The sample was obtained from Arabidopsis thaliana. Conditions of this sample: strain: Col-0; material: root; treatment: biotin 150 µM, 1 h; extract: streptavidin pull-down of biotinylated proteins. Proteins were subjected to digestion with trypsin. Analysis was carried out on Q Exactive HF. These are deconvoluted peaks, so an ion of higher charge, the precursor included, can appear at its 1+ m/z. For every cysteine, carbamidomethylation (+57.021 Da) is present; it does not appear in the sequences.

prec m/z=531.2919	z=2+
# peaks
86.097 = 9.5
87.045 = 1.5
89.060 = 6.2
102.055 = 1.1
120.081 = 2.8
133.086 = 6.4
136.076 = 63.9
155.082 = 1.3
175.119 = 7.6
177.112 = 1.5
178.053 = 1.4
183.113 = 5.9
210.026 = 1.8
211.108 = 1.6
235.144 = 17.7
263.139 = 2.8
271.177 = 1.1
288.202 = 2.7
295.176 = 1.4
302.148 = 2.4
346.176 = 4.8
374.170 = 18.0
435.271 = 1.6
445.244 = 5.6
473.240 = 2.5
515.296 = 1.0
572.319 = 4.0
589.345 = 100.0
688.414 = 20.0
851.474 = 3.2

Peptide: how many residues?
9 residues in total.

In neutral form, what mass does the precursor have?
Subtract 1.00728 from the m/z and multiply the result by 2: 1060.569 Da.

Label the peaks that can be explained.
{"175.119": "y1", "288.202": "y2", "435.271": "y3", "589.345": "y5", "295.176": "y5(2+)", "688.414": "y6", "851.474": "y7", "211.108": "b2", "374.170": "b3", "473.240": "b4", "271.177": "y2-NH3", "515.296": "y4-NH3", "572.319": "y5-NH3", "183.113": "a2", "346.176": "a3", "445.244": "a4", "155.082": "GP internal", "235.144": "VY-CO internal", "263.139": "VY internal", "302.148": "GPF internal", "86.097": "Imm-L/I", "120.081": "Imm-F", "136.076": "Imm-Y"}

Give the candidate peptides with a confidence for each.
- (pyro)-QVYVGPFLR [99%]

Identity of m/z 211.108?
The peak at m/z 211.108 is b2: the first 2 residues (QV), charge 1+.

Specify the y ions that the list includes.
y1, y2, y3, y5, y6 and y7.

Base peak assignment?
It is y5 at m/z 589.345: the last 5 residues (GPFLR), charge 1+.

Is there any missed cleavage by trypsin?
Zero.